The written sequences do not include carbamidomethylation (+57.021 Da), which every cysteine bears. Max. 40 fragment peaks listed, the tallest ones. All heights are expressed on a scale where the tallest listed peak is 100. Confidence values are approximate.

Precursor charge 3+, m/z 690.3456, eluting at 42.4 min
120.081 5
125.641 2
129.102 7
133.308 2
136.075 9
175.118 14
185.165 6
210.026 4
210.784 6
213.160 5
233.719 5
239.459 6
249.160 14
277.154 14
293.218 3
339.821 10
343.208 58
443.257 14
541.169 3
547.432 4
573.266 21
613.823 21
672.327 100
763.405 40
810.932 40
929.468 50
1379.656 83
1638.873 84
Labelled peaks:
imm Y: 136.075
y1: 175.118
a2: 249.160
b2: 277.154
y3: 343.208
y5: 573.266
y6: 672.327
y9: 929.468
Possible peptides: {"YIEPLPTNPDGTVVDDPAR": "90%"}
Modified residues: none
Intensity explained: 45%
Protein: RNA cytidine acetyltransferase (CHLRE_03g192850v5, A0A2K3DYI2)
Location: 214-232
Species: Chlamydomonas reinhardtii
Observed mass: 2068.015 Da

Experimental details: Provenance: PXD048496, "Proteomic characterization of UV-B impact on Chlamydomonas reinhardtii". The sample was taken from Chlamydomonas reinhardtii. Experimental condition: material: cells, membrane-enriched pellet; treatment: control (UV-B blocked); time: 16 h; medium: High Salt Medium. Proteins were proteolysed with trypsin. Spectra were acquired on Q Exactive HF.